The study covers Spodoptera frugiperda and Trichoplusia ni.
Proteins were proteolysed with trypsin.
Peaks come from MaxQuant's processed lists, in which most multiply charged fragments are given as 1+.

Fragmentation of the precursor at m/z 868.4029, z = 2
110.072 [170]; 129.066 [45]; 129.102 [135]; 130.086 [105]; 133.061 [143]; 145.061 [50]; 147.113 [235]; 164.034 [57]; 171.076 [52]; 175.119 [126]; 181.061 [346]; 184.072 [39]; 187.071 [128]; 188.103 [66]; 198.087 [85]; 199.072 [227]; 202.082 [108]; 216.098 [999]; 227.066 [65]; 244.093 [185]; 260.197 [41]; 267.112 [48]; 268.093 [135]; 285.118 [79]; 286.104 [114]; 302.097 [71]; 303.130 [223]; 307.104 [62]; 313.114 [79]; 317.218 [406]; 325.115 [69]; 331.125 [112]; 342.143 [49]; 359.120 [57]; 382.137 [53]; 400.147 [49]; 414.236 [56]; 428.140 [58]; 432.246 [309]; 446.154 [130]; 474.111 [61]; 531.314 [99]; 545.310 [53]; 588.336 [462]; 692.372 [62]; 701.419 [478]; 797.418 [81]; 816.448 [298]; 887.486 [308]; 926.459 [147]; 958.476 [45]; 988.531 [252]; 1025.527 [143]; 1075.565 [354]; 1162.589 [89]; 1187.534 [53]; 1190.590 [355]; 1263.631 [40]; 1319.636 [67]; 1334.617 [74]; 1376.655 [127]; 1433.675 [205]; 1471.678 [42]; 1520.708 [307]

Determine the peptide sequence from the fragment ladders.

The precursor, m/z 868.4029 with charge state 2+, has neutral mass 1734.791 Da.

y-ion ladder, read starting at the C-terminus, from H2O plus a proton (19.018):
y1 147.113: +128.095 = K
y2 260.197: +113.084 = L/I
y3 317.218: +57.021 = G
y4 432.246: +115.028 = D
y5 531.314: +99.068 = V
y6 588.336: +57.022 = G
y7 701.419: +113.083 = L/I
y8 816.448: +115.029 = D
y9 887.486: +71.038 = A
y10 988.531: +101.045 = T
y11 1075.565: +87.034 = S
y12 1190.590: +115.025 = D
y13 1319.636: +129.046 = E
y14 1376.655: +57.019 = G
y15 1433.675: +57.020 = G
y16 1520.708: +87.033 = S
Subtracting the last y ion from MH+: 215.09 = a gap, perhaps N + T, or Q + S

Reading the b ions from the N-terminus, with a proton (1.007) as the start:
b2 216.098: +215.091 = a gap, perhaps N + T, or Q + S
b3 303.130: +87.032 = S

Together the steps give (215.091 Da)SGGEDSTADLGVDGLK, with each open stretch written as its mass. L stands for leucine or isoleucine, which have the same mass.

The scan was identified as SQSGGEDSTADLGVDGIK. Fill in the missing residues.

215.091 = SQ (calculated 215.091)
Peptide mass: 1734.791 Da (calculated).

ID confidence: 0.99
Matched peaks:
216.098,b2+
701.419,y7+
588.336,y6+
317.218,y3+
1190.590,y12+
1075.565,y11+
432.246,y4+
887.486,y9+
1520.708,y16+
816.448,y8+
988.531,y10+
147.113,y1+
199.072,b2-NH3+
303.130,b3+
1433.675,y15+
244.093,int GGE
129.102,y1-H2O+
187.071,int GE
1376.655,y14+
286.104,b3-NH3+
331.125,int SGGE
202.082,int SGG
130.086,y1-NH3+
531.314,y5+
198.087,b2-H2O+
285.118,b3-H2O+
302.097,int GED
1319.636,y13+
188.103,a2+
359.120,int GGED
414.236,y4-H2O+
145.061,int SG
342.143,b4-H2O+
400.147,b5-NH3+
260.197,y2+
184.072,int SGG-H2O